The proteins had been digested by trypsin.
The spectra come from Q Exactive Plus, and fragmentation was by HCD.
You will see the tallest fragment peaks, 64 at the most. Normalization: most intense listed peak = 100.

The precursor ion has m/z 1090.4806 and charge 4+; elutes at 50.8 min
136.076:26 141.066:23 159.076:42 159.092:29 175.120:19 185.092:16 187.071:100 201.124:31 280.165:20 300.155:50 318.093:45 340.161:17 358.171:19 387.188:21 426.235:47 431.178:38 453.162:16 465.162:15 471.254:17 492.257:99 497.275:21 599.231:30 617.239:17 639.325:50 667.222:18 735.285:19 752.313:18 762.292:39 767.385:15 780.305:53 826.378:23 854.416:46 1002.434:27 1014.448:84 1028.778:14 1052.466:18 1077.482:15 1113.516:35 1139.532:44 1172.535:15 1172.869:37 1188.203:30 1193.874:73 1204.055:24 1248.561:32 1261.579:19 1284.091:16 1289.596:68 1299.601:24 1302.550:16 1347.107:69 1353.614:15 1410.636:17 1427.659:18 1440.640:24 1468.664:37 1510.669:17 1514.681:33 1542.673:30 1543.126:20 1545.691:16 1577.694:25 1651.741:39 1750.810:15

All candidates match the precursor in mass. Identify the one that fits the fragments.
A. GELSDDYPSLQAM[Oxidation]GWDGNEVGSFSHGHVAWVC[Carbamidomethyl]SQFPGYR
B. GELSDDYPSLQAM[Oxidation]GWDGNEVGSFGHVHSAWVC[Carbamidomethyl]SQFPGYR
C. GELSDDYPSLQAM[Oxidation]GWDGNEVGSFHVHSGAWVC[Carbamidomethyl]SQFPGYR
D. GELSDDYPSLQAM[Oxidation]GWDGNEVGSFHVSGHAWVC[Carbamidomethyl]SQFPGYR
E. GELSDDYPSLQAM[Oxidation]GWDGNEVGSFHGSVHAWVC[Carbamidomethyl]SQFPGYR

Which one? C, GELSDDYPSLQAM[Oxidation]GWDGNEVGSFHVHSGAWVC[Carbamidomethyl]SQFPGYR.

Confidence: 99%
Fragment annotation: 136.076 is imm Y | 159.076 is a2+ | 159.092 is imm W | 175.120 is y1+ | 185.092 is internal PS | 187.071 is b2+ | 201.124 is internal LS | 300.155 is b3+ | 318.093 is internal SDD | 387.188 is b4+ | 426.235 is internal PSLQ | 431.178 is internal LSDD | 492.257 is y4+ | 497.275 is internal PSLQA | 599.231 is b6-H2O+ | 617.239 is b6+ | 639.325 is y5+ | 752.313 is a7+ | 762.292 is b7-H2O+ | 767.385 is y6+ | 780.305 is b7+ | 826.378 is y14++ | 854.416 is y7+ | 1014.448 is y8+ | 1077.482 is b10+ | 1113.516 is y9+ | 1139.532 is y20++ | 1193.874 is y32+++ | 1204.055 is y21++ | 1289.596 is y23++ | 1299.601 is y10+ | 1347.107 is y24++ | 1353.614 is y11-NH3+ | 1410.636 is y12-NH3+ | 1427.659 is y12+ | 1468.664 is y26++ | 1514.681 is y13+ | 1545.691 is y28-CH4SO++ | 1577.694 is y28++ | 1651.741 is y14+ | 1750.810 is y15+